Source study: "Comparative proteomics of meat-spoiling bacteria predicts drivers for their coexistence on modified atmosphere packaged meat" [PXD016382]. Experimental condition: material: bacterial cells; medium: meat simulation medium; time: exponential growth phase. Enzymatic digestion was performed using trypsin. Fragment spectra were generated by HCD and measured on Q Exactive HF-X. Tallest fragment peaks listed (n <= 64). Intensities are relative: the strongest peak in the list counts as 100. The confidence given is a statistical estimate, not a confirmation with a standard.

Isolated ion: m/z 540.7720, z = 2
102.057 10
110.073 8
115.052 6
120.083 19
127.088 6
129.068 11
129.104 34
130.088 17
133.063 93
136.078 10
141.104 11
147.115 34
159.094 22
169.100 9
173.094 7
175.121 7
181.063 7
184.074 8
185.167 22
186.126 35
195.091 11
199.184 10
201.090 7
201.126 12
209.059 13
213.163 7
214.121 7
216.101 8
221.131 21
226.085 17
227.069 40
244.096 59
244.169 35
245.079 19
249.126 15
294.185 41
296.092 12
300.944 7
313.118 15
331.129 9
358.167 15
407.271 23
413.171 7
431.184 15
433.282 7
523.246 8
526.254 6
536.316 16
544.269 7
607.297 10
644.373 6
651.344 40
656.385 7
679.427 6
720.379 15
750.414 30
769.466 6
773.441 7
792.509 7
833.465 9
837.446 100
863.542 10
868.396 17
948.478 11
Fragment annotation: 102.06: imm. E | 120.08: imm. F | 129.10: y1-H2O | 130.09: y1-NH3 | 147.12: y1 | 216.10: a2 | 226.09: b2-H2O | 227.07: b2-NH3 | 244.10: b2 | 245.08: int DE | 294.19: y2 | 313.12: b3-H2O | 331.13: b3 | 358.17: int DEL | 407.27: y3 | 413.17: b4-NH3 | 431.18: int SVDE | 536.32: y4 | 651.34: y5 | 750.41: y6 | 837.45: y7 | 948.48: y8-NH3
Suggested sequence: DQSVDELFK (confidence 99%)
Chemical formula: C47H73N11O18; Monoisotopic mass: 1079.5135 Da; Precursor error: +14.7 ppm; Cleavages seen: 7 of 8; Precursor neutral mass: 1079.529 Da; Residues the ladder does not order: D1-Q2
Further peaks fit a co-eluting peptide: NVAEDGGIALFVGTKK (3+), giving 214.12: b2 | 433.28: y4 | 679.43: y6 | 792.51: y7 | 863.54: y8